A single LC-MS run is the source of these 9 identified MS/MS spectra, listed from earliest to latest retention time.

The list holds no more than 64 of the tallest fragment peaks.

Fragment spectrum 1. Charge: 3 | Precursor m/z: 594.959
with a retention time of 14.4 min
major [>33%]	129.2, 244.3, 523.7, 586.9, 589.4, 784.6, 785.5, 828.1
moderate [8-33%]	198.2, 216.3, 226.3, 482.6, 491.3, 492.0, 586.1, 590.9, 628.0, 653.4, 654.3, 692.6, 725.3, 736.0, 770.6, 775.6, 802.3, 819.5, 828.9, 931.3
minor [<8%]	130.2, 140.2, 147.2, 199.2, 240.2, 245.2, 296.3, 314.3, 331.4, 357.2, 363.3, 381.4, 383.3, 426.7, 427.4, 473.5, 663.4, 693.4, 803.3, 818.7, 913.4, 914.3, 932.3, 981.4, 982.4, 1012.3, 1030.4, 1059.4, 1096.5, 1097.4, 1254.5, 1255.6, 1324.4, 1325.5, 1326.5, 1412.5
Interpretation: KSPSEGTDEKANGTHPK
Confidence: near certain
Backbone bonds with an ion: 14 of 16
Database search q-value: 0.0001
Observed mass: 1781.855 Da
What each peak is: [(784.6, "y15++"), (129.2, "y1-H2O"), (828.1, "y16++"), (244.3, "y2"), (523.7, "y15+++"), (586.1, "b6"), (736.0, "y14++"), (216.3, "b2"), (802.3, "b8"), (775.6, "y15-H2O++"), (770.6, "b15++"), (628.0, "y12++"), (198.2, "b2-H2O"), (653.4, "y6"), (931.3, "b9"), (692.6, "y13++"), (226.3, "y2-H2O"), (491.3, "y9++"), (147.2, "y1"), (803.3, "b8 13C"), (426.7, "y8++"), (381.4, "y3"), (296.3, "b3-NH3"), (932.3, "b9 13C"), (981.4, "y9"), (1254.5, "y12"), (913.4, "b9-H2O"), (1059.4, "b10"), (1096.5, "y10")]

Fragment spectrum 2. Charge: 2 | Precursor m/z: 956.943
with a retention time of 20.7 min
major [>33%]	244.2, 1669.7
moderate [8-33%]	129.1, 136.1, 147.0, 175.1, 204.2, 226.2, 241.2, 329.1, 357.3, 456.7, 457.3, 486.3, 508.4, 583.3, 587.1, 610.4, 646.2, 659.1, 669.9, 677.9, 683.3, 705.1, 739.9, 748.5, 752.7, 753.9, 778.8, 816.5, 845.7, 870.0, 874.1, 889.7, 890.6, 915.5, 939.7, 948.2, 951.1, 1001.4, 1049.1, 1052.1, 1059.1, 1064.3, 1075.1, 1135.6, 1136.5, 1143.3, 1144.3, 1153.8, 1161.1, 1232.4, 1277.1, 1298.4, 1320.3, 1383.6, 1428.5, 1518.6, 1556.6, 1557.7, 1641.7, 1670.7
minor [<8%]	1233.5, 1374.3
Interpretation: TASETRSEGSEYEEIPK
Confidence: very likely
Backbone bonds with an ion: 7 of 16
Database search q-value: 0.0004
Observed mass: 1911.871 Da
What each peak is: [(244.2, "y2"), (1669.7, "b15"), (1556.6, "b14"), (1670.7, "b15 13C"), (357.3, "y3"), (948.2, "precursor-H2O++"), (129.1, "y1-H2O"), (136.1, "Imm-Y"), (1298.4, "b12"), (1557.7, "b14 13C"), (147.0, "y1"), (1135.6, "b11"), (486.3, "y4"), (646.2, "b6"), (226.2, "y2-H2O")]

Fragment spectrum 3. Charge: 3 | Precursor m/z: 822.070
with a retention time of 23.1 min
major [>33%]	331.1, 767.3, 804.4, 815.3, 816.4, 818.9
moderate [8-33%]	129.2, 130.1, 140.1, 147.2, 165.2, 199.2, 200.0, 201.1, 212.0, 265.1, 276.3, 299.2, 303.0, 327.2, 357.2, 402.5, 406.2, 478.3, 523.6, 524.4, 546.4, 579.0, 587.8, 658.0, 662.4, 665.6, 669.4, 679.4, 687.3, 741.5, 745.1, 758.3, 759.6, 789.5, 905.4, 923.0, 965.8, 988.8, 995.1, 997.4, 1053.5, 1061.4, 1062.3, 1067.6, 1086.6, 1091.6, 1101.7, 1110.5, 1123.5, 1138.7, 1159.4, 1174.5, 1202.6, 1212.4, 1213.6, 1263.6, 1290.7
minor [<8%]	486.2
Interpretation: M[Oxidation]QQQEQKEQAQWTPTKFPSK
Confidence: near certain
Backbone bonds with an ion: 9 of 19
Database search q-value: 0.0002
Observed mass: 2463.188 Da
What each peak is: [(804.4, "y7"), (331.1, "y3"), (129.2, "y1-H2O"), (789.5, "b6"), (1091.6, "y9"), (147.2, "y1"), (276.3, "b2"), (905.4, "y8"), (1067.6, "b17++"), (1174.5, "b9"), (687.3, "b11++"), (587.8, "b9++"), (478.3, "y4"), (1290.7, "y11"), (1159.4, "y19++ or b19++"), (546.4, "y9++")]

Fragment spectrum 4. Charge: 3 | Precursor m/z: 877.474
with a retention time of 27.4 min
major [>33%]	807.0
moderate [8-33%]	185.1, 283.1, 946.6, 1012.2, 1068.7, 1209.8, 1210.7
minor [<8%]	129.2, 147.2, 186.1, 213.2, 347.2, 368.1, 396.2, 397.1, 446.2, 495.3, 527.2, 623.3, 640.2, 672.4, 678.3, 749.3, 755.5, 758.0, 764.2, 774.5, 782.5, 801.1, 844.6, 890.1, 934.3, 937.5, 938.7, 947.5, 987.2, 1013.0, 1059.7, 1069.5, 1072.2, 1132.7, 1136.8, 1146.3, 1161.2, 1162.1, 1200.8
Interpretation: VLPGQIMLQSHASQRPSKPEVAEK
Confidence: near certain
Backbone bonds with an ion: 8 of 23
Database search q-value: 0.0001
Observed mass: 2629.400 Da
What each peak is: [(807.0, "y22+++"), (1209.8, "y22++"), (1012.2, "y18++"), (1068.7, "y19++"), (946.6, "y17++"), (185.1, "a2"), (844.6, "y23+++"), (890.1, "y16++"), (1161.2, "y21++"), (213.2, "b2"), (1200.8, "y22-H2O++"), (755.5, "y20+++"), (1132.7, "y20++"), (937.5, "y17-H2O++")]

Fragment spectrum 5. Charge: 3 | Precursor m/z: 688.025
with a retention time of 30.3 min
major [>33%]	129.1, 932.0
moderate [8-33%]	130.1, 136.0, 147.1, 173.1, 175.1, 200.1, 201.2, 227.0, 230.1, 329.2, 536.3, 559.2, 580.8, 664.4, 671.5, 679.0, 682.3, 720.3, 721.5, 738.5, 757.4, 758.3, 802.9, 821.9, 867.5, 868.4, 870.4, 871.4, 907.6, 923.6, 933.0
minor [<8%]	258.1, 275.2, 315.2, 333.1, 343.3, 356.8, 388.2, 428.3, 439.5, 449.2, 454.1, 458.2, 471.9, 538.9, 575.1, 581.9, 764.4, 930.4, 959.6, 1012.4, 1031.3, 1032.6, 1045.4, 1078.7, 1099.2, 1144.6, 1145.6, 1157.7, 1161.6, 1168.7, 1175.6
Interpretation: AKEEELQRLNMALSSSQK
Confidence: near certain
Backbone bonds with an ion: 11 of 17
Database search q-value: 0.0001
Observed mass: 2061.053 Da
What each peak is: [(932.0, "y16++"), (129.1, "y1-H2O"), (867.5, "y15++"), (200.1, "b2"), (664.4, "y17+++"), (802.9, "y14++"), (738.5, "y13++"), (147.1, "y1"), (536.3, "y5"), (329.2, "b3"), (559.2, "a5"), (720.3, "y7"), (449.2, "y4"), (258.1, "y2-NH3"), (275.2, "y2"), (458.2, "b4"), (1078.7, "y10")]

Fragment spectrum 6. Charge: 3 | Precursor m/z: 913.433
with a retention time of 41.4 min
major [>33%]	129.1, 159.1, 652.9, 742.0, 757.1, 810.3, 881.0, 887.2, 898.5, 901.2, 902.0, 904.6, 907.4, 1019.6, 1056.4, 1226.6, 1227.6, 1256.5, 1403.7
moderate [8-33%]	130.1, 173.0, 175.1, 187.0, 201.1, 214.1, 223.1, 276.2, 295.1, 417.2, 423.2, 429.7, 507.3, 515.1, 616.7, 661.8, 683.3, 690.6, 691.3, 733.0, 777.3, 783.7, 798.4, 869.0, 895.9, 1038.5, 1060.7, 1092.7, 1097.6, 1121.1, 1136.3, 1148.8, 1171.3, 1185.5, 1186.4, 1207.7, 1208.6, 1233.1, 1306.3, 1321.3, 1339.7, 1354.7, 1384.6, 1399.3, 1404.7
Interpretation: DALVRDLDAQEKQAEEEDEHLER
Confidence: near certain
Backbone bonds with an ion: 15 of 22
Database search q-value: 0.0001
Observed mass: 2737.277 Da
What each peak is: [(907.4, "precursor-H2O+++"), (898.5, "b8"), (742.0, "b13++"), (1256.5, "y10"), (1226.6, "b11"), (1019.6, "b18-H2O++"), (652.9, "y16+++"), (159.1, "a2"), (1056.4, "y8"), (757.1, "y12++"), (1227.6, "b11 13C"), (1384.6, "y11"), (175.1, "y1"), (1097.6, "b10"), (1092.7, "y18++"), (1185.5, "y9"), (733.0, "b13-H2O++"), (683.3, "y5"), (1038.5, "y8-H2O"), (777.3, "b14++"), (1208.6, "b11-H2O"), (690.6, "y17+++"), (798.4, "y6"), (1354.7, "b12"), (1186.4, "y9 13C"), (417.2, "y3"), (187.0, "b2")]

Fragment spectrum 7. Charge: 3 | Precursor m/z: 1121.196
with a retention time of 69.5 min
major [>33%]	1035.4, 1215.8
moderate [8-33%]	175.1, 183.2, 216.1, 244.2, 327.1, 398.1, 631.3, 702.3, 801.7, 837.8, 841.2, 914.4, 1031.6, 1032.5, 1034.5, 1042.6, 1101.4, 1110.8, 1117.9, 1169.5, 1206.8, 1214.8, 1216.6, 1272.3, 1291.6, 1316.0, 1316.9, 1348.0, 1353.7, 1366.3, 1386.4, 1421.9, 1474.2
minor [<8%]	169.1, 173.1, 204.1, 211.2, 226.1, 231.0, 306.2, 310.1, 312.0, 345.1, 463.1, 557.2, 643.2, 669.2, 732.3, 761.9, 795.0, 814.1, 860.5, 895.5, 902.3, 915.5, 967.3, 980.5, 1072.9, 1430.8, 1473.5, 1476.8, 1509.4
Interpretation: NETASQTSLPDVNNEGDQAVMEETVASLQKR
Confidence: near certain
Backbone bonds with an ion: 12 of 30
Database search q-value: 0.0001
Observed mass: 3360.566 Da
What each peak is: [(1215.8, "y22++"), (1316.0, "y24++"), (1272.3, "y23++ or b24-H2O++"), (244.2, "b2"), (1474.2, "y27++"), (327.1, "b3-H2O"), (1366.3, "y25++ or b26++"), (631.3, "b6"), (175.1, "y1"), (1206.8, "y22-H2O++"), (1291.6, "y11"), (1101.4, "b21++"), (1031.6, "y9"), (216.1, "a2 or y3++"), (702.3, "y6"), (914.4, "b9-H2O"), (398.1, "b4-H2O"), (801.7, "y7"), (345.1, "b3"), (732.3, "b7"), (226.1, "b2-H2O"), (1509.4, "y28++")]

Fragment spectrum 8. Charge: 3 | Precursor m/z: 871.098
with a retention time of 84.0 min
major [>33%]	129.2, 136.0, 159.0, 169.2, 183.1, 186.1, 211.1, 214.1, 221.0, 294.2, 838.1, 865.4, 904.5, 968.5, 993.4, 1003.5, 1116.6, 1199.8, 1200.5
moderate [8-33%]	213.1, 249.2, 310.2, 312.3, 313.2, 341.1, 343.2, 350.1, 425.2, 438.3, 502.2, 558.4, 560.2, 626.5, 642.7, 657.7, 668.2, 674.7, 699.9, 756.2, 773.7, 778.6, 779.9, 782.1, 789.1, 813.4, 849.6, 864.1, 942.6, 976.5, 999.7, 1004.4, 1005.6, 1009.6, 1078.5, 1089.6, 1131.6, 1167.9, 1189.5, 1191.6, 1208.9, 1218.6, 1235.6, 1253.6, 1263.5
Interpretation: NVEEETKYIELM[Oxidation]IVNDHLMFK
Confidence: near certain
Backbone bonds with an ion: 10 of 20
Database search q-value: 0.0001
Observed mass: 2610.272 Da
What each peak is: [(186.1, "a2"), (129.2, "y1-H2O"), (214.1, "b2"), (1199.8, "y19++"), (136.0, "Imm-Y"), (1116.6, "y9"), (294.2, "y2"), (1003.5, "y8"), (865.4, "precursor-H2O+++"), (904.5, "y7"), (993.4, "b8"), (813.4, "b7-NH3"), (343.2, "b3"), (1078.5, "a9"), (1004.4, "y8 13C"), (213.1, "y3++"), (773.7, "b19+++"), (425.2, "y3"), (1235.6, "b10"), (674.7, "b11++"), (1263.5, "y10"), (502.2, "y8++")]

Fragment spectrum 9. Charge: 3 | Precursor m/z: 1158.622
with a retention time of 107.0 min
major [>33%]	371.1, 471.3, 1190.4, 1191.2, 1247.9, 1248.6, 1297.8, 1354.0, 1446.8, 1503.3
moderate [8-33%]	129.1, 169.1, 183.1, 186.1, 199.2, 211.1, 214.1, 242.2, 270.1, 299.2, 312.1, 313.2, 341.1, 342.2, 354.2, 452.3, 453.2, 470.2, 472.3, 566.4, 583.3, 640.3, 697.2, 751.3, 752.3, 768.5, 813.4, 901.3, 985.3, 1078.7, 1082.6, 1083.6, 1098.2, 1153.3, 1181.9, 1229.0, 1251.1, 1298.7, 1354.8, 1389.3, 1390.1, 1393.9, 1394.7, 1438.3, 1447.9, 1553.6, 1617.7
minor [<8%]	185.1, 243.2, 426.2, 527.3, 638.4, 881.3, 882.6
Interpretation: QLEVINAIVDPSLNLDLLMGNRAPSGSGQPGLGK
Confidence: very likely
Backbone bonds with an ion: 12 of 33
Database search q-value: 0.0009
Observed mass: 3472.844 Da
What each peak is: [(1190.4, "y24++"), (471.3, "y5"), (1354.0, "y27++"), (1247.9, "y25++"), (371.1, "b3"), (453.2, "y5-H2O or b4-NH3"), (470.2, "b4"), (751.3, "b7-NH3"), (242.2, "b2"), (1389.3, "y28++"), (1438.3, "b28++"), (214.1, "a2"), (354.2, "b3-NH3"), (452.3, "b4-H2O"), (299.2, "y3-H2O"), (583.3, "b5"), (752.3, "b7-NH3 13C"), (768.5, "b7"), (566.4, "b5-NH3"), (186.1, "y2-H2O or b3++"), (472.3, "y5 13C"), (697.2, "b6"), (1098.2, "y22++"), (129.1, "y1-H2O"), (881.3, "b8"), (638.4, "y7-H2O")]

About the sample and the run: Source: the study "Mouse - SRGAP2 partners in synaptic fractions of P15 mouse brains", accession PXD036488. Material from Mus musculus was analysed. Recorded for this sample: strain: Swiss; material: brain synaptic membrane fraction; time: postnatal day 15; extract: co-immunoprecipitation, on-bead tryptic digest. Digest: trypsin. Spectra were recorded on Orbitrap Fusion using HCD fragmentation. Fragment masses are of low resolution, good to about 0.5 m/z.